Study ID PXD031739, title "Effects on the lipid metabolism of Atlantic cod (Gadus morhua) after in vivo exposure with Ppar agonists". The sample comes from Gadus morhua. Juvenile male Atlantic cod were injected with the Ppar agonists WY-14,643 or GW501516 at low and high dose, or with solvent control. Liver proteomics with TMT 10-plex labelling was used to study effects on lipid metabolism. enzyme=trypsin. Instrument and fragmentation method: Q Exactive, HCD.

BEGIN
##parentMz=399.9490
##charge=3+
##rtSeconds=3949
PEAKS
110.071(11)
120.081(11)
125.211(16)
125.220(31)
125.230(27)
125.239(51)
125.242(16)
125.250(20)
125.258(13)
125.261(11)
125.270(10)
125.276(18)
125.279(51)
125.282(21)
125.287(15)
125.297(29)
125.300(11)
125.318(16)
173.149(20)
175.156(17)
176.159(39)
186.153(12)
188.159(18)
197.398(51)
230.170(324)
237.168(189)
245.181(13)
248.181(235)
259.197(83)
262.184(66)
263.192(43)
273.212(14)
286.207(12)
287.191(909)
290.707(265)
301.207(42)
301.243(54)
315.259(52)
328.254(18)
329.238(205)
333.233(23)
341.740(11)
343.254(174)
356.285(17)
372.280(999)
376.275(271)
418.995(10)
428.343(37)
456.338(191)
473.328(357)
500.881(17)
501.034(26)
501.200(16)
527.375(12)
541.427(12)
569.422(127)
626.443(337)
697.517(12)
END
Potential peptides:
* (+229.16)-LILGVPK(+229.16) [very strong]
Modified residues: a TMT 6/10/11-plex tag on the N-terminus and a TMT 6/10/11-plex tag on K7 | Formula: C52[13C]8H106N10[15N]2O12 | Precursor mass error: -0.9 ppm | Bond coverage: 6 of 6 | Taxon: Gadus morhua
Annotation: 473.328 is y2 | 626.443 is b4 | 230.170 is whole tag | 376.275 is y1 | 456.338 is b2 | 237.168 is y2 2+ | 343.254 is b1 | 569.422 is b3 | 315.259 is a1 | 428.343 is a2 | 541.427 is a3